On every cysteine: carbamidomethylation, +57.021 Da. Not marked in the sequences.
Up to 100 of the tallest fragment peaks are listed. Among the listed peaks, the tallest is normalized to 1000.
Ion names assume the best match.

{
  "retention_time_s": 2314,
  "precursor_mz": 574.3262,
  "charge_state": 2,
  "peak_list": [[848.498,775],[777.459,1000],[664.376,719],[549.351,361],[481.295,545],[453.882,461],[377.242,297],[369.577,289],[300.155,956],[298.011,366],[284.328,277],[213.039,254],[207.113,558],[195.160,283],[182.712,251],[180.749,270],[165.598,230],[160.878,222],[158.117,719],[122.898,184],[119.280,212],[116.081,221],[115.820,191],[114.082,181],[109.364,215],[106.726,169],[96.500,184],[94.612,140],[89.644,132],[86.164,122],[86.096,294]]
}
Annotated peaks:
549.35  y4
664.38  y5 +D
777.46  y6 +L
848.50  y7 +A
481.30  y8++ +L
300.16  b3 +ADL
86.10  imm. L/I
Top hit: ADLALDVFKR (confidence 99%)
Modified residues: none; Formula: C52H86N14O15; Theoretical neutral mass: 1146.6397 Da; Precursor error: -1.6 ppm; Observed mass: 1146.638 Da; Stretches of unproven order: A1-D2, V7-R10

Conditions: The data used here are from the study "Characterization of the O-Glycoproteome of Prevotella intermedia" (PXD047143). Sample source (organism): Prevotella intermedia ATCC 25611 = DSM 20706. The sample: strain: ATCC 25611. The proteins had been digested by trypsin. The instrument used was Orbitrap Fusion Lumos.